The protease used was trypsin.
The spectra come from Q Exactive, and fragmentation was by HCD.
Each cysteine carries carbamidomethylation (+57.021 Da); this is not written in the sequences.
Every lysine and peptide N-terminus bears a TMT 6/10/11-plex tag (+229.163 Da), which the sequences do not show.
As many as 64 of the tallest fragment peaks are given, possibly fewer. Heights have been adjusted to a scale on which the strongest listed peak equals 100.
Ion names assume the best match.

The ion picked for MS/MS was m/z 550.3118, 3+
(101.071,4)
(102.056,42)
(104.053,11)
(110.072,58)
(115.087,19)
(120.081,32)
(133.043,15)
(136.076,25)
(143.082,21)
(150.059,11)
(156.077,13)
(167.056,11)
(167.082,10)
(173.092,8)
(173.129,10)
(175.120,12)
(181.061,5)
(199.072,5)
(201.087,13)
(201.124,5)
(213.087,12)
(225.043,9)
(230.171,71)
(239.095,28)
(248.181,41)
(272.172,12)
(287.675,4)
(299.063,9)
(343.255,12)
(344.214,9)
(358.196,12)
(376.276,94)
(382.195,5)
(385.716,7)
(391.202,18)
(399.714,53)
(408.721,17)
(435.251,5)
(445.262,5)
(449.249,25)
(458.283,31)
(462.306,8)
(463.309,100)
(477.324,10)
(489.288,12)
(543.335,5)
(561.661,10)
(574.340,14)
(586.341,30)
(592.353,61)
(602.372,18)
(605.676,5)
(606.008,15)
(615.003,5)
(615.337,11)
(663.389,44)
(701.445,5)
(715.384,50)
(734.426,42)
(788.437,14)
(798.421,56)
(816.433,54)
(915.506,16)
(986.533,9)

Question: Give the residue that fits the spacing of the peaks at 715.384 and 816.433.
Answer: The difference is 101.049, which corresponds to threonine (T), residue mass 101.048.

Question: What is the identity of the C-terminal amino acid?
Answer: Lysine, written K.

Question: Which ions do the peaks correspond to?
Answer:
101.071,imm(Q)
102.056,imm(E)
115.087,internal AA-28
143.082,internal AA
173.092,internal AE-28
173.129,internal TV-28
201.087,internal AE
201.124,internal TV
230.171,intact tag
287.675,y3-18(2+)
343.255,b1
376.276,y1
458.283,b2
463.309,y2
574.340,y3-18
586.341,b3
592.353,y3
663.389,y4
715.384,b4
734.426,y5
788.437,a5
798.421,b5-18
816.433,b5
915.506,b6
986.533,b7

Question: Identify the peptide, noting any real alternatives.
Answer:
- LDQETVAAESK (very strong, 99%)